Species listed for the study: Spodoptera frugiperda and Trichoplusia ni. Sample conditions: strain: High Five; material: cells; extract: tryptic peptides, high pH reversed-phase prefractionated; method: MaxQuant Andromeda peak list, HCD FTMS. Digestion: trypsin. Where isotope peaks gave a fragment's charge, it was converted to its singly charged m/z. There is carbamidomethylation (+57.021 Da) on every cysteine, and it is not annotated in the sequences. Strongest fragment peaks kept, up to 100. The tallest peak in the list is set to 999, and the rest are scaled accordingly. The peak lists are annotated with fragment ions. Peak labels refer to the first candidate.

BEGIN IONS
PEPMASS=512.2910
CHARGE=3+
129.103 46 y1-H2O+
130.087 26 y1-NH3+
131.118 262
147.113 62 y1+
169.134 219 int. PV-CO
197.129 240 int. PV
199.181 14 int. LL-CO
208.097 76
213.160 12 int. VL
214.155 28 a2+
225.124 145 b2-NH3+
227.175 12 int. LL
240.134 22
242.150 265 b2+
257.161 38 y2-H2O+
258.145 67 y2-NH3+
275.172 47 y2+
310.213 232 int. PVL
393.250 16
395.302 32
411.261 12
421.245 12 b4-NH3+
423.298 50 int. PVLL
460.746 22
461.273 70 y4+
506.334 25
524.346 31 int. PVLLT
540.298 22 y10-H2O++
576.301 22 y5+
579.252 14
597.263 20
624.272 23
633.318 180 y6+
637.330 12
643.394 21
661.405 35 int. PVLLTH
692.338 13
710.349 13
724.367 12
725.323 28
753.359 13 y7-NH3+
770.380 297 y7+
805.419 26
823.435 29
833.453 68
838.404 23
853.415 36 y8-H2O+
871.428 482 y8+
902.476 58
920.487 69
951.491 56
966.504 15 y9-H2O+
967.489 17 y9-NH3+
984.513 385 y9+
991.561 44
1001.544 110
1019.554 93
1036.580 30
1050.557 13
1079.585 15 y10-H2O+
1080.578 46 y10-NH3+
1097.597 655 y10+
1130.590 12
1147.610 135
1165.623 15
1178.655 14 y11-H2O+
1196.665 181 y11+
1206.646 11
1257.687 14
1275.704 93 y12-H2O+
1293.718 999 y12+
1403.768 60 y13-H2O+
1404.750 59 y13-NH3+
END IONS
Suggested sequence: LQPVLLTHGDSVQK
Certainty: secure, 99%
Mods: none
Chemical formula: C68H115N19O21
Precursor error: -0.2 ppm
Bonds covered: 11 of 13
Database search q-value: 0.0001
Order not shown by the fragments: L1-Q2, S11-V12